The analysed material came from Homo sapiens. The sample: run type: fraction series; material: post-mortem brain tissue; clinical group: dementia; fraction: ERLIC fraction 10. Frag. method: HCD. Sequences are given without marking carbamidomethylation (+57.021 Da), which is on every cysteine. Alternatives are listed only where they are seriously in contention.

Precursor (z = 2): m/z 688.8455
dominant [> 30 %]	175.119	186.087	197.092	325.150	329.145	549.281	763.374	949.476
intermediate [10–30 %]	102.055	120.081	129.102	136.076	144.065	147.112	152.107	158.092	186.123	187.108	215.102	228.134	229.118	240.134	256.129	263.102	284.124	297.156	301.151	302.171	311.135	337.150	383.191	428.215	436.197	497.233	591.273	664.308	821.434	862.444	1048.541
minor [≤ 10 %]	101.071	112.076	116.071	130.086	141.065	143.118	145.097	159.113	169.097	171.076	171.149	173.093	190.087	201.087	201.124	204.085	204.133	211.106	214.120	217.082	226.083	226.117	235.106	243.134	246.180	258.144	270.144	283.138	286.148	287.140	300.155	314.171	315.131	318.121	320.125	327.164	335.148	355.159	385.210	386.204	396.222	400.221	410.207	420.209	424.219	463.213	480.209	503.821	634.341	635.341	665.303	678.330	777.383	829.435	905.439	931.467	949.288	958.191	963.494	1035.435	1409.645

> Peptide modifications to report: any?
Yes, report acetylation on the N-terminus.

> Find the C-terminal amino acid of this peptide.
R = arginine.

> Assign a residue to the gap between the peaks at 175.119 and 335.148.
The residue mass of cysteine (C) with carbamidomethylation is 160.031, which matches the gap of 160.029.

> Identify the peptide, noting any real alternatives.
{"[+42.0106]-TANVSVVDLTCR": 0.99}

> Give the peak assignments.
175.119 y1 | 335.148 y2 | 436.197 y3 | 549.281 y4 | 664.308 y5 | 763.374 y6 | 862.444 y7 | 949.476 y8 | 1048.541 y9 | 144.065 b1 | 215.102 b2 | 329.145 b3 | 428.215 b4 | 158.092 y1-NH3 | 318.121 y2-NH3 | 931.467 y8-H2O | 197.092 b2-H2O | 311.135 b3-H2O | 410.207 b4-H2O | 497.233 b5-H2O | 116.071 a1 | 187.108 a2 | 301.151 a3 | 400.221 a4 | 186.087 int. AN | 186.123 int. NV-CO | 201.124 int. DL-CO | 214.120 int. NV | 229.118 int. DL | 314.171 int. VVD

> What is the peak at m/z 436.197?
m/z 436.197: y3, the last 3 residues (TCR), charge 1+.